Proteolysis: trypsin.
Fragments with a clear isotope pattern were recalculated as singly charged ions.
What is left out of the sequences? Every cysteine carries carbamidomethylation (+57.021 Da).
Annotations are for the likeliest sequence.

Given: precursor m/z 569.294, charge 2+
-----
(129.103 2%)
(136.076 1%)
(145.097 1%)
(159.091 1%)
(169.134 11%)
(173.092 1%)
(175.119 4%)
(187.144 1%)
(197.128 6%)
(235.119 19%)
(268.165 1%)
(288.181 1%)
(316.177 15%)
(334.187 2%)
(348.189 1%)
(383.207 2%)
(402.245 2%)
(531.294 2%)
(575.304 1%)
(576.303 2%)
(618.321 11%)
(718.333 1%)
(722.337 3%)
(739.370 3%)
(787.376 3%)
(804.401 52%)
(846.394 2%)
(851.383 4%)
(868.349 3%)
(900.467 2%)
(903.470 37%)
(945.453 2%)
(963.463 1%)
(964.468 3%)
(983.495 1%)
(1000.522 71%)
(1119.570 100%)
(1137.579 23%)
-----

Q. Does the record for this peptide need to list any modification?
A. No modifications to list.

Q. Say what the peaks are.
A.
- 175.12: y1
- 402.25: y3
- 531.29: y4
- 618.32: y5
- 804.40: y6
- 903.47: y7
- 1000.52: y8
- 235.12: b2
- 334.19: b3
- 963.46: b8
- 787.38: y6-NH3
- 983.50: y8-NH3
- 316.18: b3-H2O
- 718.33: b6-H2O
- 846.39: b7-H2O
- 945.45: b8-H2O
- 1137.58: precursor
- 169.13: int(PV-CO)
- 197.13: int(PV)
- 383.21: int(PVW)
- 159.09: immonium W

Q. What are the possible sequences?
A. HPVWSEQVR (0.99)

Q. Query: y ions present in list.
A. y1, y3, y4, y5, y6, y7 and y8.

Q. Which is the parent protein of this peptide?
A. Uncharacterized protein LOC113506337 isoform X1 (LOC113506337, A0A7E5WXF5, Trichoplusia ni), residues 117 to 125 (other genes whose proteins hold it: 1).